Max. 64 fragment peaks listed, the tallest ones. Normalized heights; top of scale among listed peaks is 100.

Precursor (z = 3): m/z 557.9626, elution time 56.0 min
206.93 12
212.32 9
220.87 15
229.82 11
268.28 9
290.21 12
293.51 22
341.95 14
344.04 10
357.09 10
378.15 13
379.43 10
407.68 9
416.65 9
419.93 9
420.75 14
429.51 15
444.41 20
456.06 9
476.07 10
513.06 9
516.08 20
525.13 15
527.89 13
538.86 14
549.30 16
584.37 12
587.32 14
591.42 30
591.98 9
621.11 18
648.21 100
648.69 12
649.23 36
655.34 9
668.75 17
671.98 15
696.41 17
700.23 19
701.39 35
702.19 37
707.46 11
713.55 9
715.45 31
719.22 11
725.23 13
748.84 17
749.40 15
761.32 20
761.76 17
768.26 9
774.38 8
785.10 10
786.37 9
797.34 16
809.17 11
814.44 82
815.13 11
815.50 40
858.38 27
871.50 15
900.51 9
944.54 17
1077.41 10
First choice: KINMVDLPLGATEDR
Reliability: secure
Other contenders: -
Modifications: none
Chemical formula: C71H122N20O24S
Calculated mass: 1670.8662 Da
Mass error: -0.1 ppm
Cleavages seen: 6 of 14
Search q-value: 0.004
Precursor neutral mass: 1670.866 Da
Order not shown by the fragments: K1-D6, G10-E13
Peak assignments:
290.21 y2
407.68 b7^2
513.06 b9^2
648.21 y6
701.39 b6
749.40 b14^2
761.32 y7
814.44 b7
858.38 y8

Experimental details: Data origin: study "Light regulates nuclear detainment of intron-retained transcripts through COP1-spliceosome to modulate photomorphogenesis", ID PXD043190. Sampled organism(s): Arabidopsis thaliana. Proteolysis was carried out with trypsin. Fragment spectra were generated by HCD and measured on Orbitrap Fusion. Fragments were measured at unit resolution, so match them within 0.5 m/z.